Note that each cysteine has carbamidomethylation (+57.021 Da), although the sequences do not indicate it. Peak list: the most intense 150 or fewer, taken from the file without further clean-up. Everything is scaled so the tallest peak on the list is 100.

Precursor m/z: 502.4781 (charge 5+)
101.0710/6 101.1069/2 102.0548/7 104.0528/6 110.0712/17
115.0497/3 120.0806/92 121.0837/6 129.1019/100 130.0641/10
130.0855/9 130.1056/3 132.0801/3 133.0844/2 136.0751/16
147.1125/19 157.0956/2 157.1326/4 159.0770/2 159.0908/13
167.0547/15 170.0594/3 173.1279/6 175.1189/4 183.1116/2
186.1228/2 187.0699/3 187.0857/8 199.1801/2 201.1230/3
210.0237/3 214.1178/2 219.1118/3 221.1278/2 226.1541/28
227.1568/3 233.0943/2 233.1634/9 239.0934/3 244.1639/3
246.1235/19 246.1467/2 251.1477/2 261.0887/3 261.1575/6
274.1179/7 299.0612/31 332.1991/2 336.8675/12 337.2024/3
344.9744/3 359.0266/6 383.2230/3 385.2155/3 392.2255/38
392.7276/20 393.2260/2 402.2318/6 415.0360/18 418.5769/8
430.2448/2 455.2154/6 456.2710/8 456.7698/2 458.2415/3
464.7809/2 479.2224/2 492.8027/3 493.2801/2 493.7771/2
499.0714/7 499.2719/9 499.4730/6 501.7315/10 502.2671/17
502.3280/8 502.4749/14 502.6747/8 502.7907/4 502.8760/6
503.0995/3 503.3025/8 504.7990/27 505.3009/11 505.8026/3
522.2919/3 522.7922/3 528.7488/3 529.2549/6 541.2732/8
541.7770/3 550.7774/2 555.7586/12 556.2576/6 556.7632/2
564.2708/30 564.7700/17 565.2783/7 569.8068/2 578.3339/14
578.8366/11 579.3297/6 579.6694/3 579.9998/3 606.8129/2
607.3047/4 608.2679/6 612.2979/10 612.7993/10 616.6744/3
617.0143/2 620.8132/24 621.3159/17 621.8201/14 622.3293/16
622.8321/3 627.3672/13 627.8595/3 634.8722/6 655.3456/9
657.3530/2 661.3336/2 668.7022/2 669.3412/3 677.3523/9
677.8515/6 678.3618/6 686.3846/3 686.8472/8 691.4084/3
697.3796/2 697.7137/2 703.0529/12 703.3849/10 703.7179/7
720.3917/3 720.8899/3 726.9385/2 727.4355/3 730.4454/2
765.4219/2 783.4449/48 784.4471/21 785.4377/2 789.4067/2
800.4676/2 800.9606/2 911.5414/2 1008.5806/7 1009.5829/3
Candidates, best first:
1. KSWNQQHFALLFPKPQRPGTK: 99%
PTMs: none
Calculated monoisotopic mass: 2507.3550 Da
Precursor error: -0.3 ppm
Cleavages seen: 11 of 20
Species: Homo sapiens
Precursor neutral mass: 2507.354 Da
Matched peaks:
101.0710 immonium Q
101.1069 a1+
110.0712 immonium H
120.0806 immonium F
121.0837 immonium F isotope
129.1019 y1-H2O+
130.0855 y1-NH3+
130.1056 y1-H2O+ isotope
147.1125 y1+
159.0770 int. GT
159.0908 immonium W
219.1118 int. FA
226.1541 int. PK
227.1568 int. PK isotope
233.1634 int. LF-CO
246.1235 int. SW-CO
261.1575 int. LF
274.1179 int. SW
336.8675 y9+++
337.2024 y9+++ isotope
383.2230 y7-H2O++
392.2255 y7++
392.7276 y7++ isotope
393.2260 y7++ 2nd isotope
402.2318 y4+
455.2154 b7++
456.2710 y8++
456.7698 y8++ isotope
499.0714 prec-NH3^5
499.2719 prec-NH3^5 isotope
499.4730 prec-NH3^5 2nd isotope
502.4749 prec^5
502.6747 prec^5 isotope
502.8760 prec^5 2nd isotope
504.7990 y9++
505.3009 y9++ isotope
505.8026 y9++ 2nd isotope
528.7488 b8++
555.7586 b9-NH3++
556.2576 b9-NH3++ isotope
556.7632 b9-NH3++ 2nd isotope
564.2708 b9++
564.7700 b9++ isotope
578.3339 y10++
578.8366 y10++ isotope
612.2979 b10-NH3++
612.7993 b10-NH3++ isotope
620.8132 b10++
621.3159 b10++ isotope
621.8201 b10++ 2nd isotope
634.8722 y11++
677.3523 b11++
677.8515 b11++ isotope
686.3846 y6+
691.4084 y12++
703.0529 b17+++
703.3849 b17+++ isotope
703.7179 b17+++ 2nd isotope
726.9385 y13++
727.4355 y13++ isotope
765.4219 y7-H2O+
783.4449 y7+
784.4471 y7+ isotope
800.4676 y14++
911.5414 y8+
1008.5806 y9+
1009.5829 y9+ isotope

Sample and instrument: The sample was taken from Homo sapiens. Recorded for this sample: material: ejaculated spermatozoa. The peptides result from digestion with trypsin. The spectra were recorded with HCD fragmentation.